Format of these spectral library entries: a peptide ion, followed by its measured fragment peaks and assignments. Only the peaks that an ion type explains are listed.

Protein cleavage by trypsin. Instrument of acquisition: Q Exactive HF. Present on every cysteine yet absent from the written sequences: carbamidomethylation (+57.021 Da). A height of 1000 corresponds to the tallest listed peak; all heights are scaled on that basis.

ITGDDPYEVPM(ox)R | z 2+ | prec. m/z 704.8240
- [907.430,1000] [y7]
- [419.205,871] [y3]
- [843.432,659] [y7-CH4SO]
- [215.138,500] [b2]
- [187.143,478] [a2]
- [389.128,321] [int TGDD]
- [1194.504,310] [y10]
- [518.274,266] [y4]
- [454.220,261] [y7²⁺]
- [355.208,240] [y3-CH4SO]
- [175.118,204] [y1]
- [1130.506,176] [y10-CH4SO]
- [647.315,154] [y5]
- [502.211,146] [b5]
- [1022.454,82] [y8]
- [810.377,42] [y6]
Certainty: 99%

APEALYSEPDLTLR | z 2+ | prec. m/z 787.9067
- [1093.548,1000] [y9]
- [930.487,765] [y8]
- [298.138,627] [b3]
- [175.118,536] [y1]
- [714.411,470] [y6]
- [369.176,406] [b4]
- [1207.636,302] [y10 13C]
- [482.258,298] [b5]
- [1206.629,237] [y10]
- [227.102,225] [int PE]
- [454.264,216] [a5]
- [169.096,188] [b2]
- [1277.671,140] [y11]
- [411.222,132] [int PEAL]
- [843.456,120] [y7]
- [201.086,67] [int EA]
- [215.138,63] [int LT]
- [645.322,60] [b6]
Certainty: 99%